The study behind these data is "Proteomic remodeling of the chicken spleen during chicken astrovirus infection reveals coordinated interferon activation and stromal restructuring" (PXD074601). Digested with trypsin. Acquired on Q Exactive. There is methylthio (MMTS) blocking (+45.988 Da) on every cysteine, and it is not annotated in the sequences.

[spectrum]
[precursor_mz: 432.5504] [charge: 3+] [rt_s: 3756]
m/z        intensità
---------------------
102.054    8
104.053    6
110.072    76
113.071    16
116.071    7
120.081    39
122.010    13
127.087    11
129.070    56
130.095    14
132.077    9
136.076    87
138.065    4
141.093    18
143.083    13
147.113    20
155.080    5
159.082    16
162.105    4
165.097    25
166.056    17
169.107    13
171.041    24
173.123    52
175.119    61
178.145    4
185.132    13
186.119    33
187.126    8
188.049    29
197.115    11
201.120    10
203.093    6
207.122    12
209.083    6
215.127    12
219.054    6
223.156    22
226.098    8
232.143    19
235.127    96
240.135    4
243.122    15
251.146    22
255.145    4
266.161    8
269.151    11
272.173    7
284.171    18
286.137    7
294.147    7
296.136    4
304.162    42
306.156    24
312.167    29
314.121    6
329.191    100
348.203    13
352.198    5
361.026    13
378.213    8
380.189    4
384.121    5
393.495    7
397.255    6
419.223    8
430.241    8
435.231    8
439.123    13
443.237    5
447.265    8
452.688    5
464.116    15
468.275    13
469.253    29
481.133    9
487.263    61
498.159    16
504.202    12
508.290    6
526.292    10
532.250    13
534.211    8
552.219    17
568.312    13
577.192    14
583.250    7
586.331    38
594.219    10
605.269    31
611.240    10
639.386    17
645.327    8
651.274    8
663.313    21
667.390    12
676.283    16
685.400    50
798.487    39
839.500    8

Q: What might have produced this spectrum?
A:
- NCPHIVVGTPGR 99%

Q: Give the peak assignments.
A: 329.191: y3, 235.127: y5-H2O^2, 110.072: H immonium, 487.263: y5, 175.119: y1, 685.400: y7, 798.487: y8, 586.331: y6, 469.253: y5-H2O, 312.167: y3-NH3, 232.143: y2, 498.159: b4, 348.203: int(PHI), 468.275: y9^2, 667.390: y7-H2O, 611.240: b5, 594.219: b5-NH3, 481.133: b4-NH3, 430.241: y4, 583.250: a5, 508.290: y10-NH3^2